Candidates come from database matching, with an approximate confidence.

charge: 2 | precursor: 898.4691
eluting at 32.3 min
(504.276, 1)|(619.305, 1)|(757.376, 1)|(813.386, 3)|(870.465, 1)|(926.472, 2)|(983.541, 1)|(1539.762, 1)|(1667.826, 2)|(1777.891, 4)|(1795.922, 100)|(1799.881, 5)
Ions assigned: 504.28 = y4, 619.31 = y5 +D, 813.39 = y6 +H[Carbamidomethyl], 926.47 = y7 +L, 1539.76 = y12, 1667.83 = y13 +Q, 757.38 = b6, 870.47 = b7 +I, 983.54 = b8 +L, 1795.92 = prec
Likeliest peptide: KQELEEILH[Carbamidomethyl]DLESR - 40%
Precursor neutral mass: 1794.924 Da

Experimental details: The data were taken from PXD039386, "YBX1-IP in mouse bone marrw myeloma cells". Organism(s): Mus musculus. Conditions of this sample: material: bone marrow myeloma cells; treatment: immunoprecipitation with anti-YBX1 antibody; extract: YBX1 immunoprecipitate, in-gel trypsin digest. Protease: trypsin. Which instrument and fragmentation? Q Exactive HF and CID.